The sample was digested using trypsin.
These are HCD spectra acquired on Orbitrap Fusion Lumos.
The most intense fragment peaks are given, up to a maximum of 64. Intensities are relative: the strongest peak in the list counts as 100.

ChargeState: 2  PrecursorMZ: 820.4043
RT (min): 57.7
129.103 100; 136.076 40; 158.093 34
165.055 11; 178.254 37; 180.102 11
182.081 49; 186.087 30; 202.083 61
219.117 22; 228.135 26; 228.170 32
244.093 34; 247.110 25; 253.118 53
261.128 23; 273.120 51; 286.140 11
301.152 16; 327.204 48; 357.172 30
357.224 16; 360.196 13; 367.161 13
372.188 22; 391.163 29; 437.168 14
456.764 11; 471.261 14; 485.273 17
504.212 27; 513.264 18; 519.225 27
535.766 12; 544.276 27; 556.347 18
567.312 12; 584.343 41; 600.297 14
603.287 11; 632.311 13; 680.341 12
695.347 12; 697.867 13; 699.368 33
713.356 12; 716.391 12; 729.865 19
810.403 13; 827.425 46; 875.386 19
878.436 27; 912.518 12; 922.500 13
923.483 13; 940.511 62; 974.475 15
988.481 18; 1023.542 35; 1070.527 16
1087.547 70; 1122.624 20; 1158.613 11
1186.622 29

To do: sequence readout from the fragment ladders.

The 2+ precursor at m/z 820.4043 corresponds to a neutral mass of 1638.794 Da.

Starting from water plus a proton (19.018), the y series reads from the C-terminus:
y1 182.081: +163.063 = Y
y2 253.118: +71.037 = A
y3 367.161: +114.043 = N
Going from the last y ion to the whole peptide (MH+): 1272.64 = an unread stretch

b ladder, read from the N-terminal end, beginning with a proton (1.007):
b2 228.170: +227.163 = a gap consistent with K + V
b4 471.261: +243.091 = a gap consistent with D + Q, or E + N, or G + W
b5 584.343: +113.082 = L/I
b6 699.368: +115.025 = D
b7 827.425: +128.057 = Q
b8 940.511: +113.086 = L/I
b9 1087.547: +147.036 = M(+15.99)
b10 1186.622: +99.075 = V

Between the cleavages of b 1186.622 and y 367.161, by the precursor mass: 87.03 = S

Putting the steps together: [227.163 Da][243.091 Da]LDQLM(+15.99)VSNAY. This is not a full sequence. Each L may be isoleucine.

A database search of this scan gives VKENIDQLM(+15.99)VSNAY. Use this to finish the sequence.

VK weighs 227.163, for the gap of 227.163.
EN weighs 243.086, for the gap of 243.091.
Its calculated mass is 1638.792 Da, and the precursor gives 1638.794.

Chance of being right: 0.98
What each peak is:
* 1087.547 = b9
* 940.511 = b8
* 253.118 = y2
* 273.120 = int SNA
* 182.081 = y1
* 827.425 = b7
* 584.343 = b5
* 136.076 = imm Y
* 1023.542 = b9-CH4SO
* 699.368 = b6
* 228.170 = b2
* 1186.622 = b10
* 544.276 = b9²⁺
* 504.212 = int DQLM(+15.99)
* 372.188 = int KEN
* 729.865 = b13²⁺
* 556.347 = a5
* 485.273 = int KENI
* 1070.527 = b9-NH3
* 301.152 = int VSN
* 437.168 = y4-NH3
* 471.261 = b4
* 360.196 = int LM(+15.99)V
* 810.403 = b7-NH3
* 923.483 = b8-NH3
* 367.161 = y3
* 922.500 = b8-H2O
* 912.518 = a8
* 567.312 = b5-NH3
* 535.766 = b9-NH3²⁺
* 1158.613 = a10